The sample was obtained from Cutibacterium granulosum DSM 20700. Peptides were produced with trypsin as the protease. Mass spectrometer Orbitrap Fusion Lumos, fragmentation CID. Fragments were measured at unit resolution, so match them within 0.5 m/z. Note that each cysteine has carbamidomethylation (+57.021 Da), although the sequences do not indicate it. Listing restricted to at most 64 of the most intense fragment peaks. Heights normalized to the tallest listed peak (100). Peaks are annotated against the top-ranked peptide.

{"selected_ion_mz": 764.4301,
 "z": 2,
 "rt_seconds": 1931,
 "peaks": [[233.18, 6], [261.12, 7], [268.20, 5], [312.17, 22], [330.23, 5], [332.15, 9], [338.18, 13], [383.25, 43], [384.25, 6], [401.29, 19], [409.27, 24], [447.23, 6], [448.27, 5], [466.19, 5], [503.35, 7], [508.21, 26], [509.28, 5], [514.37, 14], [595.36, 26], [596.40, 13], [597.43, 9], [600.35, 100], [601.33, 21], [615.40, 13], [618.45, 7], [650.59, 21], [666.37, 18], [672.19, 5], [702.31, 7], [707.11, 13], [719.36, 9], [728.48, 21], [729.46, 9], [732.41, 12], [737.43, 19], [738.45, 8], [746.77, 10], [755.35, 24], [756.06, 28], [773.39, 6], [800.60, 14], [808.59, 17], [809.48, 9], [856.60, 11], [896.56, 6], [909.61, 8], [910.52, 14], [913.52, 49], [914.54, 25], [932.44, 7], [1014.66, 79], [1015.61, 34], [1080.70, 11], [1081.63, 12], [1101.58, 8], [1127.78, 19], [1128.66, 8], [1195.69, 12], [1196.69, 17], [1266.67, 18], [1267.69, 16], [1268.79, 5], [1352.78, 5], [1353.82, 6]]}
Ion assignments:
y4: 503.35
y5: 600.35
y6: 728.48
y7: 856.60
y8: 913.52
y9: 1014.66
y10: 1127.78
y12^2: 650.59
y13^2: 707.11
b3: 330.23
b4: 401.29
b5: 514.37
b6: 615.40
b8: 800.60
b13: 1353.82
y8-17: 896.56
b3-18: 312.17
b4-18: 383.25
b9-18: 910.52
prec-18^2: 755.35
y5+i: 601.33
y6+i: 729.46
y8+i: 914.54
y9+i: 1015.61
y10+i: 1128.66
Sequence: DITAITGQKPQVTR (prob. 0.99)
Chemical formula: C65H114N20O22 | Explained intensity: 58% | Bond coverage: 11 of 13 | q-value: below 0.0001 | From protein: Large ribosomal subunit protein uL5 (rplE, U1ETN9) | Organism: Cutibacterium granulosum | Order not shown by the fragments: Q11-T13